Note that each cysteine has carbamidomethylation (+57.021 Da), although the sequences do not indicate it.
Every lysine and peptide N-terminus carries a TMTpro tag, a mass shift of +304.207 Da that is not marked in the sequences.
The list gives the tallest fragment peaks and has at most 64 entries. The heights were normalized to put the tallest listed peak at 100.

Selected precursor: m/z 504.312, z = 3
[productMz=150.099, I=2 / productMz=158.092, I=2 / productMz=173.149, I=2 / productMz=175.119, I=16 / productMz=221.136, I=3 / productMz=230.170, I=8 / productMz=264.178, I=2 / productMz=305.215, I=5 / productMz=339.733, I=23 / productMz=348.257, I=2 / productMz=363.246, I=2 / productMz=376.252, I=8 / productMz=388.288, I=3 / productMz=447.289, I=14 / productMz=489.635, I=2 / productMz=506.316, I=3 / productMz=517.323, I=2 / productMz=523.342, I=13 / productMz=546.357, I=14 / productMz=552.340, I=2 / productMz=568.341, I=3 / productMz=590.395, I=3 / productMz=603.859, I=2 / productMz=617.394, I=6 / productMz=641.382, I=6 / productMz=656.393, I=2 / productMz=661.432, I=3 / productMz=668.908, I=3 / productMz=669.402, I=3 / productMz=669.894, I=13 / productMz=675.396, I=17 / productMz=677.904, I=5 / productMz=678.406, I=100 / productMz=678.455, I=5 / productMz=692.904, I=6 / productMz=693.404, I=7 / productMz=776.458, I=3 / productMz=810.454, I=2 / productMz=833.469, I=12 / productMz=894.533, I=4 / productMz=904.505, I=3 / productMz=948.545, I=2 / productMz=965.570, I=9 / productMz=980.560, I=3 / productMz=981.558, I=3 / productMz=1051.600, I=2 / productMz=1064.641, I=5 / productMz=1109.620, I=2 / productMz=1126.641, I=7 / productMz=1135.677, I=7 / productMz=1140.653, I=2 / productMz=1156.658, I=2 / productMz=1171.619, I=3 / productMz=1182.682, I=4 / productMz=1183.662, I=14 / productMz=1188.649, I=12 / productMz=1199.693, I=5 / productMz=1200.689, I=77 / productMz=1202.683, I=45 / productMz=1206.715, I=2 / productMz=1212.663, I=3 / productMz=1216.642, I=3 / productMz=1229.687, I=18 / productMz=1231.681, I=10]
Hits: {"AAVATDAKR": "almost certain"}
Theoretical neutral mass: 1509.9124 Da
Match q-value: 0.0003
Neutral mass: 1509.914 Da
Residues the ladder does not order: T5-D6
Marked peaks:
175.119	y1
678.455	y3
339.733	y3++
894.533	y5
965.570	y6
1064.641	y7
1135.677	y8
568.341	y8++
376.252	b1
447.289	b2
546.357	b3
617.394	b4
833.469	b6
904.505	b7
668.908	b8++
158.092	y1-NH3
590.395	y2-NH3
661.432	y3-NH3
776.458	y4-NH3
948.545	y6-NH3
348.257	a1
305.215	cleaved tag

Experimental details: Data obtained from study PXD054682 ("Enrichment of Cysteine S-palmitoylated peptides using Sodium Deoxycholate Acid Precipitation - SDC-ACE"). Organisms in this study: Acyrthosiphon pisum and Mus musculus. Conditions of this sample: material: tissue membrane protein fraction (pooled TMT mix of six tissues); tmt channels: kidney, heart, brain, liver, brown adipose tissue, white adipose tissue (2 replicates each), tissue mixture; extract: SDC-ACE enriched de-palmitoylated peptides; method: TMTpro labelling, high pH RP fractionation, Orbitrap Exploris 480, HCD; fraction: high pH fraction 05. Proteins were proteolysed with trypsin. Fragmented using HCD.